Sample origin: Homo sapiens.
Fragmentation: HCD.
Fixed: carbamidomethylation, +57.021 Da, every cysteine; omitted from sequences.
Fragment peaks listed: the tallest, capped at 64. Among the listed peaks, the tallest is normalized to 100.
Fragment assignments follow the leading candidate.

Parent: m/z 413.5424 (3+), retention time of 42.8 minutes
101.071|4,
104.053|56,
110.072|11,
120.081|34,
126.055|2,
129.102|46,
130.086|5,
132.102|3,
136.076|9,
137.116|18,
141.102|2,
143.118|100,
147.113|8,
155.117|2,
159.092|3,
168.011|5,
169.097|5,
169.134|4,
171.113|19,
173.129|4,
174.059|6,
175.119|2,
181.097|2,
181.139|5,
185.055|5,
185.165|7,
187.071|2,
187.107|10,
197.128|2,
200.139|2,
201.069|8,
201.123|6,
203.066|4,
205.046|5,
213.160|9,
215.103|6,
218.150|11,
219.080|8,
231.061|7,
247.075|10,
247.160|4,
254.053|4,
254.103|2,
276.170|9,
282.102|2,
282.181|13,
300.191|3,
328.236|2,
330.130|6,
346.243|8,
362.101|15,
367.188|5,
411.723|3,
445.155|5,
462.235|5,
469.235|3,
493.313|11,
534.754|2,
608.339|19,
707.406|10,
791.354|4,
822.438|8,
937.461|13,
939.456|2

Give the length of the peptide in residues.
11 amino acid residues.

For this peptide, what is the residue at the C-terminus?
K = lysine.

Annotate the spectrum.
147.113: y1
218.150: y2
346.243: y3
493.313: y4
247.160: y4 2+
608.339: y5
707.406: y6
822.438: y7
411.723: y7 2+
937.461: y8
469.235: y8 2+
534.754: y9 2+
171.113: b2
129.102: y1-H2O
130.086: y1-NH3
200.139: y2-H2O
201.123: y2-NH3
328.236: y3-H2O
143.118: a2
187.107: int DV-CO
203.066: int DD-CO
215.103: int DV
219.080: int MD-CO
231.061: int DD
247.075: int MD
276.170: int FK
330.130: int DDV
362.101: int MDD
445.155: int DDVD
462.235: int DFKA
104.053: imm M
120.081: imm F

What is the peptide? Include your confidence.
{"GLMDDVDFKAK": "99%"}

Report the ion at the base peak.
The peak at m/z 143.118 is the ion a2, which here means the first 2 residues (GL), charge 1+, minus CO.

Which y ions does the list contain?
y1, y2, y3, y4, y5, y6, y7, y8 and y9.

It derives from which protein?
Hypoxia up-regulated protein 1 (HYOU1, Q9Y4L1), residues 332 to 342.

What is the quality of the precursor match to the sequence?
Expected m/z 413.5410; deviation +3.3 ppm.